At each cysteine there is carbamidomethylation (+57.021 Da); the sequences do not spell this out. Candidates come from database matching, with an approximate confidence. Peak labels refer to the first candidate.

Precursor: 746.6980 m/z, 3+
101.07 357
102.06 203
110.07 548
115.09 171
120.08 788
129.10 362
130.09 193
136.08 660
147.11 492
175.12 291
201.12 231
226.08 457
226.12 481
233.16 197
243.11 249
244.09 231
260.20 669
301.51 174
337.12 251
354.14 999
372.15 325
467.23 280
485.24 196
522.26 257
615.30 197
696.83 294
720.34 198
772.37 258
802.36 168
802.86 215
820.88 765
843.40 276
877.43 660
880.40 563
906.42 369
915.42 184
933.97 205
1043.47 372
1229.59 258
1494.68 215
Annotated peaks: 147.11 = y1, 260.20 = y2, 720.34 = y6, 906.42 = y7, 1043.47 = y8, 1229.59 = y10, 615.30 = y10++, 696.83 = y11++, 820.88 = y13++, 877.43 = y14++, 933.97 = y15++, 244.09 = b2, 372.15 = b3, 485.24 = b4, 129.10 = y1-H2O, 130.09 = y1-NH3, 226.08 = b2-H2O, 354.14 = b3-H2O, 467.23 = b4-H2O, 880.40 = b14-NH3++, 102.06 = a1, 243.11 = internal-NQ, 101.07 = immonium Q, 110.07 = immonium H, 120.08 = immonium F, 136.08 = immonium Y
Candidates, best first: {"ENQLLFTYSVHWEESDIK": 0.99}
Modified residues: none | Calculated mass: 2237.0641 Da | Bond coverage: 11 of 17 | Protein match: Transmembrane 9 superfamily member (TM9SF4, F1NVX7) | Location: 271-288 | Species: Gallus gallus | Precursor neutral mass: 2237.072 Da | Residues the ladder does not order: E1-N2, F6-T7, S9-V10, E13-D16

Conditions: Sample conditions: organism: Gallus gallus; fraction: high-pH fraction 7. Protease used: trypsin. MS instrument: Q Exactive | fragmentation: HCD.